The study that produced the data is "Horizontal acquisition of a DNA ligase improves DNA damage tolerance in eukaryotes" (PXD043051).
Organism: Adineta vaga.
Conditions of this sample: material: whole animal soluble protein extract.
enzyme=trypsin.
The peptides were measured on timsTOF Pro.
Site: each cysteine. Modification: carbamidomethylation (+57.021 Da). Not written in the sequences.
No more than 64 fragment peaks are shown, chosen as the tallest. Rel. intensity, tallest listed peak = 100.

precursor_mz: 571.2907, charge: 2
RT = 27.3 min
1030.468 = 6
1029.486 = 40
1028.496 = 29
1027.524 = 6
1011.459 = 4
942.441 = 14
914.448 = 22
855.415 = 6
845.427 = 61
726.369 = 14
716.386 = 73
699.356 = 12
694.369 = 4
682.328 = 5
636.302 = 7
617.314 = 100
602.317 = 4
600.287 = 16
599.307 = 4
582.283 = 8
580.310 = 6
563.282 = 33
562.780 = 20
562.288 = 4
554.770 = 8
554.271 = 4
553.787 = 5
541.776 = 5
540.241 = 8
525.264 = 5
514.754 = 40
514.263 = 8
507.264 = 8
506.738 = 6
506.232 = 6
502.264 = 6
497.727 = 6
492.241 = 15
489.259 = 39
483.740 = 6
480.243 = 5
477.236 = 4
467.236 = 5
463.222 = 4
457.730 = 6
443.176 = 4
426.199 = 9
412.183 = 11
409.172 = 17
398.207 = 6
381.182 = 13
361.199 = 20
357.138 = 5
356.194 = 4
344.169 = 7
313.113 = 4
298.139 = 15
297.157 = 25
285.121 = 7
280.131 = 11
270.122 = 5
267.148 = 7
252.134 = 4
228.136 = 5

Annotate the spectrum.
361.199 [y2 +WR], 489.259 [y3 +Q], 617.314 [y4 +Q], 716.386 [y5 +V], 845.427 [y6 +E], 914.448 [y7 +S(-18.01)], 457.730 [y7^2], 1028.496 [y8 +N], 514.754 [y8^2], 228.136 [b2 +LN], 297.157 [b3 +S(-18.01)], 426.199 [b4 +E], 525.264 [b5 +V], 344.169 [y2-NH3], 599.307 [y4-H2O], 600.287 [y4-NH3], 699.356 [y5-NH3], 1011.459 [y8-NH3], 506.232 [y8-NH3^2], 280.131 [b3-NH3], 409.172 [b4-NH3], 507.264 [b5-H2O], 636.302 [b6-NH3], 398.207 [a4], 562.288 [precursor-H2O^2], 562.780 [precursor-NH3^2], 298.139 [S(-18.01)EV internal], 313.113 [NS(-18.01)E internal], 356.194 [VQQ internal], 412.183 [NS(-18.01)EV internal], 506.738 [y8-NH3^2 isotope]

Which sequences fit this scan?
LNS(-18.01)EVQQWR
Confidence: 90%
Not ruled out: none found

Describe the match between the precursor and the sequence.
The calculated m/z equals 571.2911; accordingly, the error equals -0.7 ppm.